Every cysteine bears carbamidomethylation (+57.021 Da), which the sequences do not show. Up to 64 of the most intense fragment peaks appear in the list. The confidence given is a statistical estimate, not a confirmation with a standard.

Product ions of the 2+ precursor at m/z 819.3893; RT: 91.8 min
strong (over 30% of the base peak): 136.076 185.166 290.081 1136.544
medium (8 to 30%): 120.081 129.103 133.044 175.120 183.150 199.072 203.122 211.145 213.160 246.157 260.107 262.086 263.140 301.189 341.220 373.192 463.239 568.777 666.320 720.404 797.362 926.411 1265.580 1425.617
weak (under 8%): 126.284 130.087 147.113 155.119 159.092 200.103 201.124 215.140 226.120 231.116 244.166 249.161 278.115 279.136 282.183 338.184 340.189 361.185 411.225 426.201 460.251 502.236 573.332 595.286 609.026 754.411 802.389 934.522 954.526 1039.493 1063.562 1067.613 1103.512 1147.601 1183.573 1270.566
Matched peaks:
175.120: y1+ +R
338.184: y2+ +Y
595.286: y4+ +QE
666.320: y5+ +A
797.362: y6+ +M
926.411: y7+ +E
1039.493: y8+ +I
1136.544: y9+ +P
568.777: y9++
1265.580: y10+ +E
1425.617: y11+ +C
213.160: b2+ +LV
373.192: b3+ +C
502.236: b4+ +E
185.166: a2+
183.150: internal PI-CO
200.103: internal AQ
211.145: internal PI
260.107: internal VC
262.086: internal CE-CO
290.081: internal CE
340.189: internal EPI
133.044: imm C(cam)
136.076: imm Y
Proposed peptides:
* LVCEPIEMAQEYR (prob. 99%)
Molecular formula: C70H112N18O23S2; Calculated monoisotopic mass: 1636.7589 Da; Share of listed intensity explained: 61%; Backbone bonds with an ion: 10 of 12; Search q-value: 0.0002; Measured neutral mass: 1636.764 Da; Order taken from the database: L1-V2, Q10-E11

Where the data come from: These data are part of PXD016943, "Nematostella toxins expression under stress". Origin (species): Nematostella vectensis. Recorded for this sample: material: whole polyps (3 females pooled); strain: North Carolina population; treatment: control (20 °C, normal conditions). Proteins were cut into peptides with trypsin. Data were collected with HCD fragmentation on Q Exactive.